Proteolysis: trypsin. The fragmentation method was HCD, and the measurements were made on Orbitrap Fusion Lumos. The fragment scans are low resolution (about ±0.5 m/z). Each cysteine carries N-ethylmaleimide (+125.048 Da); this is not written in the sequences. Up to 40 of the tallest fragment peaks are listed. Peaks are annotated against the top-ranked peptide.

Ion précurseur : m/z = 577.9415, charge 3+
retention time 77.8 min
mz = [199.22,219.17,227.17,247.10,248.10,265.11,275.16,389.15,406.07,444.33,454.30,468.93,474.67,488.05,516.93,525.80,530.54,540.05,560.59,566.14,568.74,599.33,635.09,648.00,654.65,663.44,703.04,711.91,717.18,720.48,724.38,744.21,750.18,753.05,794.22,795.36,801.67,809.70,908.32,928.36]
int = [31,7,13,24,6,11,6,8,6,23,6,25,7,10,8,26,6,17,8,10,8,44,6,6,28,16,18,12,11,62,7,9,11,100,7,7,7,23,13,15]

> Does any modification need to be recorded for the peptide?
None.

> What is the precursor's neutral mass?
The m/z less the proton mass (1.00728), all multiplied by 3, is 1730.803 Da.

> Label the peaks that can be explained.
720.48: y11^2+
599.33: y9^2+
525.80: y8^2+
444.33: y7^2+
663.44: y10^2+
750.18: y6
265.11: a2
389.15: b3-H2O
516.93: y8-H2O^2+
275.16: b2-H2O

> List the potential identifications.
EYNQFYHDFSILR
Assignment confidence: high